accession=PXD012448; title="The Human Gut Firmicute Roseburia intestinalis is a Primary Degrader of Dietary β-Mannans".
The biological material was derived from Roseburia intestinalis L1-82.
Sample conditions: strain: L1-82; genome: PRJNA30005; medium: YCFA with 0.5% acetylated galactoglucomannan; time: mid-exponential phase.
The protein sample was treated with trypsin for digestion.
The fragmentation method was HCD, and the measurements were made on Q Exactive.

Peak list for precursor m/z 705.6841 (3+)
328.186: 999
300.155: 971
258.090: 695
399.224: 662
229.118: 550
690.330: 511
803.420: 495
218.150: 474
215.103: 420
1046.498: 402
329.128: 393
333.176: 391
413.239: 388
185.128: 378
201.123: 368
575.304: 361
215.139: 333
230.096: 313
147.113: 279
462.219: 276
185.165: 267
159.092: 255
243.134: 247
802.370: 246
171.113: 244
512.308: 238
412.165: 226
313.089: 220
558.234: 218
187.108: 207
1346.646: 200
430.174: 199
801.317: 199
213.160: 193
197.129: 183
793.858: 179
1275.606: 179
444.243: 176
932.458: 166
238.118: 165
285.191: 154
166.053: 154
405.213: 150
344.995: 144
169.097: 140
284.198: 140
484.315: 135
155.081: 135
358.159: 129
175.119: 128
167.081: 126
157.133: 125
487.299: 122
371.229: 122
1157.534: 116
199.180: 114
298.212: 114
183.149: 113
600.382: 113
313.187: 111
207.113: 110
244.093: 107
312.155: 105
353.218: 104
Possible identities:
  VDLALPC(+57.02)ATQNELDLEDAK 99%
Mods: carbamidomethylation on C7; Molecular formula: C89H147N23O34S; Calculated mass: 2114.0202 Da; Precursor mass error: +4.9 ppm; Bonds covered: 15 of 18; Taxon: Roseburia intestinalis; Precursor neutral mass: 2114.030 Da
Peak labels:
| m/z | ion |
|---|---|
| 147.113 | y1+ |
| 157.133 | int. LA-CO |
| 185.128 | int. LA |
| 187.108 | a2+ |
| 201.123 | y2-NH3+ |
| 215.103 | b2+ |
| 215.139 | int. EL-CO |
| 218.150 | y2+ |
| 229.118 | int. DL |
| 230.096 | int. PC(+57.02)-CO |
| 243.134 | int. EL |
| 244.093 | int. NE |
| 258.090 | int. PC(+57.02) |
| 298.212 | int. LAL |
| 300.155 | int. DLA |
| 328.186 | b3+ |
| 329.128 | int. PC(+57.02)A |
| 333.176 | y3+ |
| 358.159 | int. ELD |
| 371.229 | a4+ |
| 399.224 | b4+ |
| 413.239 | int. DLAL |
| 430.174 | int. PC(+57.02)AT |
| 462.219 | y4+ |
| 484.315 | a5+ |
| 512.308 | b5+ |
| 558.234 | int. PC(+57.02)ATQ |
| 575.304 | y5+ |
| 690.330 | y6+ |
| 793.858 | y14-NH3++ |
| 802.370 | y14++ |
| 803.420 | y7+ |
| 932.458 | y8+ |
| 1046.498 | y9+ |
| 1157.534 | y10-NH3+ |
| 1275.606 | y11+ |
| 1346.646 | y12+ |